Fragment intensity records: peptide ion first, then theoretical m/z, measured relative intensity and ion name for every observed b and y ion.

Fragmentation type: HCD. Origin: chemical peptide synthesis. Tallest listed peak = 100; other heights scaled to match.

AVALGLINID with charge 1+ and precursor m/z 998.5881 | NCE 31
171.113 17 b2
242.150 52 b3
247.129 5 y2
355.234 61 b4
361.172 5 y3
412.255 85 b5
474.256 5 y4
525.340 100 b6
638.424 18 b7
752.466 15 b8
865.551 15 b9

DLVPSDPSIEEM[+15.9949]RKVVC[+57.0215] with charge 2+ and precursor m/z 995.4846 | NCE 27
179.048 2 y1
229.118 25 b2
278.117 2 y2
328.187 9 b3
627.298 2 b6
682.339 41 y11(2+)
739.853 3 y12(2+)
808.417 2 y6
831.895 100 y14(2+)
856.930 5 b15(2+)
881.429 9 y15(2+)
906.464 7 b16(2+)
937.459 2 y7
937.971 5 y16(2+)
1066.502 3 y8
1363.671 17 y11
1565.730 1 y13
1662.783 14 y14

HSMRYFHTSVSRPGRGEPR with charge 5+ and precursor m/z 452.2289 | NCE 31
175.119 27 y1
225.098 13 b2
256.624 7 b4(2+)
272.172 100 y2
384.709 20 y7(2+)
411.689 13 b6(2+)
433.569 27 y12(3+)
458.236 7 y4
479.255 20 y13(3+)
480.219 13 b7(2+)
497.242 33 b12(3+)
528.278 13 y14(3+)
582.633 7 y15(3+)
599.326 13 y11(2+)
649.850 13 y12(2+)

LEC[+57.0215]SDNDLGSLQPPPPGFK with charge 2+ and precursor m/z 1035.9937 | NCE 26
243.134 2 b2
403.165 5 b3
448.255 6 y4
545.308 11 y5
605.224 3 b5
642.361 14 y6
719.266 2 b6
739.414 100 y7
834.293 6 b7
867.472 9 y8
914.930 7 y17(2+)
947.378 6 b8
980.556 5 y9
1004.399 2 b9
1067.588 7 y10
1091.431 3 b10
1124.610 23 y11
1204.515 4 b11
1237.694 7 y12
1332.574 17 b12
1352.721 4 y13
1429.626 1 b13
1466.764 3 y14
1581.791 1 y15
1668.823 1 y16

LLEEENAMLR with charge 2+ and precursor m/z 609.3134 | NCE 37
175.119 96 y1
227.175 38 b2
288.203 21 y2
419.243 12 y3
490.281 14 y4
604.324 40 y5
733.366 51 y6
862.409 59 y7
991.451 100 y8
1104.535 19 y9

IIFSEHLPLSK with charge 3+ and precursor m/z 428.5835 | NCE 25
147.113 4 y1
227.175 11 b2
234.145 7 y2
347.716 4 y6(2+)
412.237 4 y7(2+)
444.282 16 y4
455.753 15 y8(2+)
529.287 100 y9(2+)
557.366 6 y5
585.830 27 y10(2+)
694.425 5 y6
727.377 2 b6
823.467 2 y7
910.499 5 y8

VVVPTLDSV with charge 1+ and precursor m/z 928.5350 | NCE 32
199.144 22 b2
205.118 9 y2
298.213 8 b3
320.145 5 y3
395.265 2 b4
433.229 6 y4
496.313 4 b5
534.277 4 y5
609.397 4 b6
631.330 100 y6
730.398 14 y7

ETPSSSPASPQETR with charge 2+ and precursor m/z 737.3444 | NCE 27
231.098 3 b2
276.167 3 y2
443.225 4 y8(2+)
486.741 1 y9(2+)
589.246 2 b6
622.299 100 y12(2+)
630.321 13 y5
672.823 2 y13(2+)
717.353 5 y6
788.390 2 y7
885.442 37 y8
972.474 9 y9
1059.506 6 y10
1146.539 3 y11
1243.591 5 y12

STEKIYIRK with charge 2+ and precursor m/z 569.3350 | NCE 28
147.113 47 y1
189.087 15 b2
410.774 14 y6(2+)
475.295 37 y7(2+)
496.282 15 b8(2+)
525.819 16 y8(2+)
559.309 35 b5
579.361 78 y4
692.445 100 y5
820.540 31 y6
949.583 22 y7

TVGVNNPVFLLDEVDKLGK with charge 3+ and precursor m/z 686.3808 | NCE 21
201.123 24 b2
258.145 3 b3
357.213 3 b4
736.922 3 y13(2+)
793.943 3 y14(2+)
850.965 15 y15(2+)
900.499 3 y16(2+)
929.009 100 y17(2+)